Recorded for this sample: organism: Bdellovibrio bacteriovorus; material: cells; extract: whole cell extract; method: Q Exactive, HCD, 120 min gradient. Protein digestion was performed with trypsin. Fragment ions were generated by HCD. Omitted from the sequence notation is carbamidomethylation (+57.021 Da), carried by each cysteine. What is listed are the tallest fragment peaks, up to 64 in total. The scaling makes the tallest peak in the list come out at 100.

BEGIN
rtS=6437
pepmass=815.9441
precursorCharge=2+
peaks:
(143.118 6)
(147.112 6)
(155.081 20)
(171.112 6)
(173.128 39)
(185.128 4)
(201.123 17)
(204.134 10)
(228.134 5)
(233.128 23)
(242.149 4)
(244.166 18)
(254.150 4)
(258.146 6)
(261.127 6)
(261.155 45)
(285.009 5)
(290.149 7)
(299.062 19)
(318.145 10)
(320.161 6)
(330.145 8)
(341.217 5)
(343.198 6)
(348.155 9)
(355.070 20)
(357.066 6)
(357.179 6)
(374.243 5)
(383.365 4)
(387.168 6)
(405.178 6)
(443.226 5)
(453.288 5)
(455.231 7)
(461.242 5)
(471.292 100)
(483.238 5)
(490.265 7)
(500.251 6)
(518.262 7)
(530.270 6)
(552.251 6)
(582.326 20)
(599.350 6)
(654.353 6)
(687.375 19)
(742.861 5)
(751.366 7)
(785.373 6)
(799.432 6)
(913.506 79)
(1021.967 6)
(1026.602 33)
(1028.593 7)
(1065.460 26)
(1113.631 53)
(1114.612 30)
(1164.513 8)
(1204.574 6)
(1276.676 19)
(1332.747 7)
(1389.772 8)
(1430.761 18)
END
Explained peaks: 143.118 internal IG-CO, 147.112 y1, 155.081 internal GP, 171.112 internal IG, 173.128 a2, 201.123 b2, 204.134 y2, 228.134 internal LGG, 258.146 b3, 261.155 y3, 318.145 internal GPY, 330.145 internal PYS-H2O, 348.155 internal PYS, 374.243 y4, 405.178 internal GPYS, 443.226 internal VSQQ, 461.242 internal PYSL, 471.292 y5, 490.265 a5, 500.251 b5-H2O, 518.262 b5, 582.326 y6-NH3, 599.350 y6, 687.375 y13²⁺, 799.432 b8-H2O, 913.506 y9, 1026.602 y10, 1113.631 y11, 1276.676 y12, 1430.761 y14
Leading candidate: SIGPYSLVSQQPLGGK (prob. 99%)
Molecular formula: C73H119N19O23
Mass error: +0.6 ppm
Explained intensity: 66%
Protein's organism: Bdellovibrio bacteriovorus
Neutral mass: 1629.874 Da
Stretches of unproven order: S1-I2, V8-Q10